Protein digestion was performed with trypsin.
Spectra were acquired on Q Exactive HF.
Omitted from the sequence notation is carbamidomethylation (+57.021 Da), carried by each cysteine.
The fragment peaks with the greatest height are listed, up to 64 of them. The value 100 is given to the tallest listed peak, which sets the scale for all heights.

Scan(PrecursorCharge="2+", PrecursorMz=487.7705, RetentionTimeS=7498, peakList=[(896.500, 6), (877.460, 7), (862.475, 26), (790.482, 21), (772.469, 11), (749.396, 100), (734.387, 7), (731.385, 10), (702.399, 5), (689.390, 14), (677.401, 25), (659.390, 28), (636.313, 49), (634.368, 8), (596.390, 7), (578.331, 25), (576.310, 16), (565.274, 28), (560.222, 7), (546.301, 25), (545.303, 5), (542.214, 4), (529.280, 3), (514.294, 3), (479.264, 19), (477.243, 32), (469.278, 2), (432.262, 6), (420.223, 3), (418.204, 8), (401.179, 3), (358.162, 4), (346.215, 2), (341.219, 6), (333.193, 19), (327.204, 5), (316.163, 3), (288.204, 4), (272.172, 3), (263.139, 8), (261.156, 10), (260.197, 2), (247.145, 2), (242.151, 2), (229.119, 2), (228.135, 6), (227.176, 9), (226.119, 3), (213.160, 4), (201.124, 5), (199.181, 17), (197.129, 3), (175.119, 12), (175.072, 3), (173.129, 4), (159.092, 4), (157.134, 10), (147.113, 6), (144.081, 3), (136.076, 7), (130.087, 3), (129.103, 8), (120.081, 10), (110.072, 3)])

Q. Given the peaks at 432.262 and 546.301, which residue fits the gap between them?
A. Taking the difference yields 114.039, in agreement with asparagine (N), residue mass 114.043.

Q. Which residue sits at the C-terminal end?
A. It is lysine (K).

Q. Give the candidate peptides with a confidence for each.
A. DSLINVWK [99%]

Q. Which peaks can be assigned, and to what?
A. 147.113: y1, 333.193: y2, 432.262: y3, 546.301: y4, 659.390: y5, 772.469: y6, 129.103: y1-H2O, 130.087: y1-NH3, 316.163: y2-NH3, 529.280: y4-NH3, 175.072: a2, 159.092: imm. W
Likely also present: LLLAFGGER (2+, m/z 488.29): 175.119: y1, 227.176: b2, 418.204: y4, 565.274: y5, 636.313: y6, 749.396: y7, 862.475: y8